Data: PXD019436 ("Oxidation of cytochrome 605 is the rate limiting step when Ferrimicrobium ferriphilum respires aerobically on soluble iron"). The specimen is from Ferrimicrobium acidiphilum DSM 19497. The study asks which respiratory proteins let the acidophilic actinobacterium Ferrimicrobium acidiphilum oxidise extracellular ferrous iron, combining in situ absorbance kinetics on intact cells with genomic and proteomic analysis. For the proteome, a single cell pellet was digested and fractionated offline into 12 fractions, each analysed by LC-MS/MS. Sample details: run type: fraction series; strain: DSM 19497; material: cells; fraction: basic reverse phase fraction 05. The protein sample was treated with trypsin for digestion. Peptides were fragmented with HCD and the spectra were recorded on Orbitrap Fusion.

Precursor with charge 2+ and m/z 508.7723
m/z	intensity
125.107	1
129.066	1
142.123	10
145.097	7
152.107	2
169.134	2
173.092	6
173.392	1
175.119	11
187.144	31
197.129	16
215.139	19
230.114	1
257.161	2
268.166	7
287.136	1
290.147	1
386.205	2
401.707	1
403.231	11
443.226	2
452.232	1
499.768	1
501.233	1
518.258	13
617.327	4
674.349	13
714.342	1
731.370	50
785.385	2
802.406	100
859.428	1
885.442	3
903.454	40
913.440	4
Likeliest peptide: ITAGGVDLDR (prob. 99%)
Modifications: none | Calculated mass: 1015.5298 Da | Intensity explained: 93% | Protein match: Gamma-aminobutyraldehyde dehydrogenase (prr, A0A0D8FY51)
Labelled peaks:
129.07: internal-AG
145.10: internal-TA-CO
173.09: internal-TA
175.12: y1
187.14: a2
197.13: b2-H2O
215.14: b2
230.11: internal-TAG
268.17: b3-H2O
287.14: internal-TAGG
290.15: y2
386.21: y3-NH3
401.71: y8²⁺
403.23: y3
443.23: y9-H2O²⁺
452.23: y9²⁺
499.77: p-H2O²⁺
501.23: y4-NH3
518.26: y4
617.33: y5
674.35: y6
714.34: y7-NH3
731.37: y7
785.39: y8-NH3
802.41: y8
885.44: y9-H2O
903.45: y9